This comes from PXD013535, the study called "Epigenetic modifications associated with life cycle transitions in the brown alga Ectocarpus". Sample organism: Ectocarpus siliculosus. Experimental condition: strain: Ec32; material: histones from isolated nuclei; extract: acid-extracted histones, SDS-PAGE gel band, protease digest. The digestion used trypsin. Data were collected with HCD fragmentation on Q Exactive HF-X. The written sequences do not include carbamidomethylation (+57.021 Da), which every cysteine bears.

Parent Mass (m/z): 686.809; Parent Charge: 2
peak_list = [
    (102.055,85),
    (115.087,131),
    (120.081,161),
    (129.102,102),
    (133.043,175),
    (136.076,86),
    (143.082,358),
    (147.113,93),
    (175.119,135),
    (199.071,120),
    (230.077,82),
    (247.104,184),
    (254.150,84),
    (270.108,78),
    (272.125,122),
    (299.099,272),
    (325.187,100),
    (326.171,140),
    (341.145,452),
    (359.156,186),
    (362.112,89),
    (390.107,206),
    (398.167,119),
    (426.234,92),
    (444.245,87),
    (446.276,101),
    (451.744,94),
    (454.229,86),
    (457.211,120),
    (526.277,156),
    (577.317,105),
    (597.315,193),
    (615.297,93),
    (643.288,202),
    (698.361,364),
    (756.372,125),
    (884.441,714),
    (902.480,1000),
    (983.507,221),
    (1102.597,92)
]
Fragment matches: {"y1 +R": 175.119, "y4 +GFF": 526.277, "y5 +A": 597.315, "y6 +T": 698.361, "y7 +W": 884.441, "y8 +V": 983.507, "b3 +DGG": 230.077, "b4 +C": 390.107, "a4": 362.112, "immonium F": 120.081, "immonium C(cam)": 133.043}
Possible peptides:
1) DGGCVWTAGFFR (prob. 0.99)
Mods: only the fixed ones
Monoisotopic mass: 1371.6030 Da
Matched intensity: 34%
Organism: Ectocarpus siliculosus
Measured neutral mass: 1371.603 Da
Residues the ladder does not order: D1-G3, G9-F11
Likely co-fragmented peptide: AAESIPLDMWIK/2 at m/z 687.36, with b2 143.082, y1 147.113, b3 272.125, b4 359.156, y3 446.276, y4 577.317, y7 902.480, y9 1102.597